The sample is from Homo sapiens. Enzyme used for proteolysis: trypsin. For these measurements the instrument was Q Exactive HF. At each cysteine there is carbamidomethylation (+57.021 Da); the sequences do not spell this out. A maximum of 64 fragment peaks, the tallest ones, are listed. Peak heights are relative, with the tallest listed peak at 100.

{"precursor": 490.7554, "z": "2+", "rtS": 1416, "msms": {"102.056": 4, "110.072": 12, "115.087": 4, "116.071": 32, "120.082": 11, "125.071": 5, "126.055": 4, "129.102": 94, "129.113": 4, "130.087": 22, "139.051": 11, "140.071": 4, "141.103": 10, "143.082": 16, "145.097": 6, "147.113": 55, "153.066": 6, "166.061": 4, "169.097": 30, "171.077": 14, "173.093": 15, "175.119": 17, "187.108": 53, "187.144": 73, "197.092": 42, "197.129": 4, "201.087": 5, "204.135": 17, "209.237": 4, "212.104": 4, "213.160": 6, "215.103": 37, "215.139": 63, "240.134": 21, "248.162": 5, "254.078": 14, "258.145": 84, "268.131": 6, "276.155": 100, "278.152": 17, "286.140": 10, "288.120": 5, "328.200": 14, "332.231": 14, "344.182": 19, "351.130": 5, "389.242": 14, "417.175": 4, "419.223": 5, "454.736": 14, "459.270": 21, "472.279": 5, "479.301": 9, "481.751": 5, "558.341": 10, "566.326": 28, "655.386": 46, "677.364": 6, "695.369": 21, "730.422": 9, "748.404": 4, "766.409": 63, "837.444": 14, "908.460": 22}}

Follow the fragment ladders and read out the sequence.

The precursor sits at m/z 490.7554 with charge 2+, so the neutral mass is 979.496 Da.

y fragments, read from the C-terminus, starting with one water and one proton (19.018):
y1 147.113: +128.095 = K
y2 204.135: +57.022 = G
y3 332.231: +128.096 = K
y4 479.301: +147.070 = F
y5 566.326: +87.025 = S
y6 695.369: +129.043 = E
y7 766.409: +71.040 = A
y8 837.444: +71.035 = A
The gap from the last y ion to the whole peptide (MH+) is 143.06, which corresponds to T with the terminal +42.01

Starting from a proton (1.007), the b series reads from the N-terminus:
b2 215.103: +214.096 = perhaps D + V (order unknown)
b3 286.140: +71.037 = A

The matching sequence is [+42.0106]-TAAESFKGK, which has a calculated mass of 979.497 Da.

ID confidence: 0.85
Fragment assignments:
147.113,y1
204.135,y2
332.231,y3
479.301,y4
566.326,y5
695.369,y6
766.409,y7
837.444,y8
419.223,y8++
215.103,b2
286.140,b3
129.102,y1-H2O
130.087,y1-NH3
677.364,y6-H2O
748.404,y7-H2O
197.092,b2-H2O
268.131,b3-H2O
116.071,a1
187.108,a2
258.145,a3
481.751,prec-H2O++
115.087,int(AA-CO)
143.082,int(AA)
173.093,int(AE-CO)
201.087,int(AE)
288.120,int(AES)
102.056,immonium E
120.082,immonium F